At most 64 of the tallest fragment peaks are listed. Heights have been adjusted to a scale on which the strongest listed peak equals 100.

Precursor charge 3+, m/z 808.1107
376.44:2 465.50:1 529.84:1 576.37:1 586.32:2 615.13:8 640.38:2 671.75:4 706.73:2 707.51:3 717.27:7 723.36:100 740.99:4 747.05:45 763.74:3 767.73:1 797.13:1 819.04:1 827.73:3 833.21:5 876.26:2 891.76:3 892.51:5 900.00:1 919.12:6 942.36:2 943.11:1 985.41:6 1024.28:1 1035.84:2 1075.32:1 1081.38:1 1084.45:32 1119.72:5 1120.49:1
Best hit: ALAPTWEQLALGLEHSETVK[+229.1629] (high)
Modifications: a TMT 6/10/11-plex tag on K20; Calculated mass: 2421.3107 Da; Error: -0.2 ppm; Bond coverage: 9 of 19; Organism: Mus musculus; Observed mass: 2421.310 Da
Ions assigned:
* 376.44 = y1
* 615.13 = y9++
* 671.75 = y10++
* 763.74 = y12++
* 827.73 = y13++
* 985.41 = y15++
* 1035.84 = y16++
* 1084.45 = y17++
* 723.36 = y17+++
* 1119.72 = y18++
* 747.05 = y18+++

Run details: The analysed material came from Mus musculus. Sample details: strain: C2C12; material: myoblast cells; treatment: APEX-galectin-1 proximity labeling; extract: streptavidin enrichment of biotinylated proteins. Digested with trypsin. The measurements used Orbitrap Fusion as the mass spectrometer and CID for fragmentation. MS2 resolution: low (0.5 m/z tolerance).